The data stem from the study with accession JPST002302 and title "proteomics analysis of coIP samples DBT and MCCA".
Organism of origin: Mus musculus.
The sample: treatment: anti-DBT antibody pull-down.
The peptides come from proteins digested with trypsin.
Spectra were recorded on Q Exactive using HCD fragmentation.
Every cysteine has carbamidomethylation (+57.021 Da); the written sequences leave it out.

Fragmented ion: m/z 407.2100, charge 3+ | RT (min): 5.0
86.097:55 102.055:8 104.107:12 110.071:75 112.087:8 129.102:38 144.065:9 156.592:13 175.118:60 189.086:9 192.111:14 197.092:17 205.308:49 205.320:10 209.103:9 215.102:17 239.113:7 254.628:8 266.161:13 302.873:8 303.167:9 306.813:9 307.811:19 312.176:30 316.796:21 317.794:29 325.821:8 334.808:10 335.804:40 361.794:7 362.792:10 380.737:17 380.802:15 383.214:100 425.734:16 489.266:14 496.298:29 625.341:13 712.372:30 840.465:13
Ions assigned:
mz,ion
175.118,y1
312.176,y2
156.592,y2²⁺
383.214,y3
192.111,y3²⁺
496.298,y4
625.341,y5
712.372,y6
840.465,y7
489.266,y8²⁺
254.628,b4²⁺
144.065,a1
215.102,a2
209.103,internal AH
266.161,internal HK
86.097,Imm-L/I
102.055,Imm-E
110.071,Imm-H
112.087,Imm-R-NH3
Proposed sequence: (+42.01)-EAHKSEIAHR
Probability correct: 75%
Neutral mass: 1218.608 Da